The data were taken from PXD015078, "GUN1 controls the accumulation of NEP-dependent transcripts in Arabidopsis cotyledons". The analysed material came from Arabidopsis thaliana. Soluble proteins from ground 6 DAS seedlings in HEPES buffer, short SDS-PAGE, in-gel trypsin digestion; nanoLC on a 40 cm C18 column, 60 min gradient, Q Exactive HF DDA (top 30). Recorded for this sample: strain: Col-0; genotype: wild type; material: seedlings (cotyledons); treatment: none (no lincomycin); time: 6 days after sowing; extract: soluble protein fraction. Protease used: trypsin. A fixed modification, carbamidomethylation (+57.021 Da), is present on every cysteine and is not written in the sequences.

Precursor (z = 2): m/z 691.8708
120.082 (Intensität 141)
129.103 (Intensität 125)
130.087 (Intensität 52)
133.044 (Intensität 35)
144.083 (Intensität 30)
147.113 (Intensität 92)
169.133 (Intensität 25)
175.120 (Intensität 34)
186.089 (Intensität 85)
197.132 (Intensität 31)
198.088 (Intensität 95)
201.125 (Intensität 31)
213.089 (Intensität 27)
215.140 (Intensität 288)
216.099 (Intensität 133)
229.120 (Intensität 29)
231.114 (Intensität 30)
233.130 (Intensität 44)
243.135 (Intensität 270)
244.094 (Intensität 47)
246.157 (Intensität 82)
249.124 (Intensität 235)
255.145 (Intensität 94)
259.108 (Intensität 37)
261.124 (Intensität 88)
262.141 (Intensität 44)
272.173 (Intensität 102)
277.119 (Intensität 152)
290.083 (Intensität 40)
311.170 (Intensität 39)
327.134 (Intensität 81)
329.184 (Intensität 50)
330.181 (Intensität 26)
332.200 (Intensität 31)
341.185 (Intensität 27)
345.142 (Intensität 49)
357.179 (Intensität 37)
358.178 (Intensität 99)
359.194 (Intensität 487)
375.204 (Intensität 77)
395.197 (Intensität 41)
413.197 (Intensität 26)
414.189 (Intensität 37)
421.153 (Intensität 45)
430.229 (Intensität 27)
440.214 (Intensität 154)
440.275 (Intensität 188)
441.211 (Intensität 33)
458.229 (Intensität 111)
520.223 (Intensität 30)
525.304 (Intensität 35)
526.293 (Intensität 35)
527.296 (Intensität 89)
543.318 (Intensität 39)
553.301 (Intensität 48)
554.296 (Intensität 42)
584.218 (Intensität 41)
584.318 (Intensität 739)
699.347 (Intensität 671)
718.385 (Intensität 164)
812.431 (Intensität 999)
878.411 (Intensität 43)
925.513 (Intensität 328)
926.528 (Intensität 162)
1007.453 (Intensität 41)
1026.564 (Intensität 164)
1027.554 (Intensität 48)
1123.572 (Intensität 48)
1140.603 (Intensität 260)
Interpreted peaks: 175.120 y_1 +R | 272.173 y_2 +P | 527.296 y_5 +SPA | 584.318 y_6 +G | 699.347 y_7 +D | 812.431 y_8 +L | 925.513 y_9 +L | 1026.564 y_10 +T | 1140.603 y_11 +N | 243.135 b_2 +LE | 357.179 b_3 +N | 458.229 b_4 +T | 255.145 y_2-NH3 | 1123.572 y_11-NH3 | 440.214 b_4-H2O | 553.301 b_5-H2O | 215.140 a_2 | 329.184 a_3 | 430.229 a_4 | 198.088 internal-NT-H2O | 201.125 internal-LD-CO | 216.099 internal-NT | 229.120 internal-LD | 244.094 internal-EN | 327.134 internal-ENT-H2O | 345.142 internal-ENT
Best hit: LENTLLDGSPAPR - 99%
Theoretical neutral mass: 1381.7201 Da
Error: +5.0 ppm
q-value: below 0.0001
Observed mass: 1381.727 Da
Order not shown by the fragments: L1-E2, S9-A11